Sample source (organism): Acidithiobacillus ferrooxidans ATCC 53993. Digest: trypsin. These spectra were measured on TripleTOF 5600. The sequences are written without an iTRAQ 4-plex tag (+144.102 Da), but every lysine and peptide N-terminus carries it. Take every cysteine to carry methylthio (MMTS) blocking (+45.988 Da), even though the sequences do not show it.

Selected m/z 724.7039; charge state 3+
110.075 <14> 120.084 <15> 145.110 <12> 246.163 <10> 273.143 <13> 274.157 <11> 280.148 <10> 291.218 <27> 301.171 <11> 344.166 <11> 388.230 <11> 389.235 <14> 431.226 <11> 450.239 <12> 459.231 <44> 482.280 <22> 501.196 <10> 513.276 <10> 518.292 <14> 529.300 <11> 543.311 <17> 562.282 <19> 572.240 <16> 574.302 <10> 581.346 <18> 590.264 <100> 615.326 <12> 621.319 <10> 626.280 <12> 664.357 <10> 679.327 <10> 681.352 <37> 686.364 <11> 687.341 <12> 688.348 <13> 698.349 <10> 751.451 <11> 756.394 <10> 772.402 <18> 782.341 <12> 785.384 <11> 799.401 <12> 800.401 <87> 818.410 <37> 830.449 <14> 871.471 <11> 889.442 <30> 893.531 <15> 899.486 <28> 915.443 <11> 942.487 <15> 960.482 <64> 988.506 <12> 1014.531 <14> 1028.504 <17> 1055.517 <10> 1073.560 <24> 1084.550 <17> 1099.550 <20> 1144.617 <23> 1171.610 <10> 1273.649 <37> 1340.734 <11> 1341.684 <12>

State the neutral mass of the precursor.
2171.090 Da, obtained as 3 × (m/z − 1.00728).

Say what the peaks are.
518.29 y4
681.35 y5
818.41 y6
889.44 y7
960.48 y8
1073.56 y9
1144.62 y10
1273.65 y11
459.23 b3
590.26 b4
800.40 b6
899.49 b7
1028.50 b8
1099.55 b9
942.49 y8-H2O
431.23 a3
871.47 a7
145.11 whole tag

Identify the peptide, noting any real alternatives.
QGEMPLVEALAAHYEITR (confidence 99%)

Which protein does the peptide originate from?
Sulfite reductase [NADPH] flavoprotein alpha-component (DN052_11835, A0A2W1K3P6), residues 294 to 311 (other genes whose proteins hold it: 1).

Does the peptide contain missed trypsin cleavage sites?
None present.

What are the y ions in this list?
y4, y5, y6, y7, y8, y9, y10 and y11.

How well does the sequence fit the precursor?
The deviation from the calculated m/z of 724.7128 is -12.3 ppm.